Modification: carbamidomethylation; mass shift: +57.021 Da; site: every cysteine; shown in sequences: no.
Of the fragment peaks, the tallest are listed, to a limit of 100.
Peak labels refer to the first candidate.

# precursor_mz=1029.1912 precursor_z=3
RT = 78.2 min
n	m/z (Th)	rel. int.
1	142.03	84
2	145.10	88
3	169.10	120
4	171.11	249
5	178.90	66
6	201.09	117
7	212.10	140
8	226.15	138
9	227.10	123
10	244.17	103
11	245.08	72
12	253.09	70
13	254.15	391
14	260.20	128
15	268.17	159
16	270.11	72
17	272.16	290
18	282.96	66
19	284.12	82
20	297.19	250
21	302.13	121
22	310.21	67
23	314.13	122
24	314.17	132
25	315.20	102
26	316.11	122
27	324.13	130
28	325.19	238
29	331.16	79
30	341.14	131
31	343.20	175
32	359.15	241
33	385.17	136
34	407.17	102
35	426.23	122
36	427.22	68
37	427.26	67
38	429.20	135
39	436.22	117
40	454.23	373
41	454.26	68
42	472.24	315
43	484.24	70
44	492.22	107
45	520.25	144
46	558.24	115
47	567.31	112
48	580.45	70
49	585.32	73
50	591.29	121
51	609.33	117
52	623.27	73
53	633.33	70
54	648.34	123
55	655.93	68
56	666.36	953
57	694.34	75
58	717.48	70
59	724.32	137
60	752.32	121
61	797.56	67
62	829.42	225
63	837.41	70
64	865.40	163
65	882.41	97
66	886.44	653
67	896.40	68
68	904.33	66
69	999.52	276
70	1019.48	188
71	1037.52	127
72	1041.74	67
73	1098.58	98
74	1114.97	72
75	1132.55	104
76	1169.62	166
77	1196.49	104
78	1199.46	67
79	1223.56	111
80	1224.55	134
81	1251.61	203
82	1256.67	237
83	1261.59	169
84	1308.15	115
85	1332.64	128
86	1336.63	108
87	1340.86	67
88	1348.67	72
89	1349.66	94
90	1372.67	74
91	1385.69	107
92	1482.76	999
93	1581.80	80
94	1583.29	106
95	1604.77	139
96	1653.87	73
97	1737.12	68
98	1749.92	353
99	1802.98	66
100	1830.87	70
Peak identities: 666.36 is y6, 829.42 is y7, 886.44 is y8, 999.52 is y9, 1169.62 is y11, 1256.67 is y12, 1385.69 is y13, 1482.76 is y14, 1749.92 is y17, 171.11 is b2, 272.16 is b3, 343.20 is b4, 472.24 is b5, 585.32 is b6, 1336.63 is b13, 648.34 is y6-H2O, 254.15 is b3-H2O, 325.19 is b4-H2O, 454.23 is b5-H2O, 567.31 is b6-H2O, 882.41 is b9-H2O, 244.17 is a3, 315.20 is a4, 169.10 is int. PA, 201.09 is int. AE, 227.10 is int. PE, 245.08 is int. ED, 253.09 is int. DH, 268.17 is int. PAV, 284.12 is int. TAE-H2O, 302.13 is int. TAE, 314.13 is int. PES, 314.17 is int. AEI, 316.11 is int. EDA, 324.13 is int. ADH, 359.15 is int. GTAE, 385.17 is int. PESA, 429.20 is int. IEDA, 484.24 is int. PESAV
Peptide matches:
- LGTAEIEDAIADHPAVPESAVIGYPHDIKG	0.99
Modified residues: none
Error: +3.7 ppm
Share of listed intensity explained: 58%
Protein's organism: Homo sapiens
Observed mass: 3084.552 Da
Residues the ladder does not order: L1-G2, E7-H13, P14-V16, A20-V21, P25-G30

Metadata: The material is from Homo sapiens. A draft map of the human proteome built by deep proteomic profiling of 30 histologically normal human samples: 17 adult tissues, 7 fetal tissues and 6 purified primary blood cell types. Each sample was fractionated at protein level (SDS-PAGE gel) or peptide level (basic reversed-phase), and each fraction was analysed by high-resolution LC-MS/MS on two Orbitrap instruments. Sample conditions: clinical group: histologically normal; time: fetal; material: placenta; extract: basic reversed-phase peptide fractionation; method: basic reversed-phase fractionation, LTQ Orbitrap Elite; fraction: 05. The fragments were produced by HCD.